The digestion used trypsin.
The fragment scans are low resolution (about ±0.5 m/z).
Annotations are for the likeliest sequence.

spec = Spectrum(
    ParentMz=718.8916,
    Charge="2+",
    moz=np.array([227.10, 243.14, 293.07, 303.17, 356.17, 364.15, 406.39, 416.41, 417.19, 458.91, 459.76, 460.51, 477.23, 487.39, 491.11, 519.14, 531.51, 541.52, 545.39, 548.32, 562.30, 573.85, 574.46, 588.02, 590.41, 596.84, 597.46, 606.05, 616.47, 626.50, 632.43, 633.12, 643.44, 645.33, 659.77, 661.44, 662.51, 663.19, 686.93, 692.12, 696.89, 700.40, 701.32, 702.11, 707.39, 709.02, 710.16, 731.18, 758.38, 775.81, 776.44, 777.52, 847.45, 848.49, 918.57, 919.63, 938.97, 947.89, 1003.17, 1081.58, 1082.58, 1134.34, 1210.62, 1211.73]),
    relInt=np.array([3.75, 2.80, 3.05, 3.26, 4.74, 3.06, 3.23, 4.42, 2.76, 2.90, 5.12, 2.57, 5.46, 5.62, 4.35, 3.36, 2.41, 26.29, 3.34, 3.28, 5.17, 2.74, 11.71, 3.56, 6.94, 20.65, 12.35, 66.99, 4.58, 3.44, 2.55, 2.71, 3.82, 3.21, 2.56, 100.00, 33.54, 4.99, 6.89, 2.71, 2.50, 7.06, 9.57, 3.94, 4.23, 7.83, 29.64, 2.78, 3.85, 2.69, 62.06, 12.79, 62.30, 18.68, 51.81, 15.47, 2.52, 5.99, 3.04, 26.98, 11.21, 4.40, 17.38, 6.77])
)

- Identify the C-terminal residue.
  The residue is arginine (R).

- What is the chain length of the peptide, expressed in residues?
  The peptide is 13 residues long.

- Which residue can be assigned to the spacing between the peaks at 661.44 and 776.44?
  They sit 115.00 apart, and that matches aspartate (D) (residue mass 115.03).

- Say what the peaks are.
  y6 (661.44), y11^2+ (606.05), y8 (847.45), y7 (776.44), y9 (918.57), y6 M+1 (662.51), prec-H2O^2+ (710.16), y10 (1081.58), y10^2+ (541.52), y11-H2O^2+ (596.84), y8 M+1 (848.49), y11 (1210.62), y9 M+1 (919.63), y7 M+1 (777.52), y5 (574.46), y10 M+1 (1082.58), b5 (590.41), y11 M+1 (1211.73), y4 (487.39), a5 (562.30), y9^2+ (459.76), b3 (356.17), y3 (416.41), b2 (227.10), y2 (303.17)

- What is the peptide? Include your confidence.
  {"LLEYAADSSALKR": "confident"}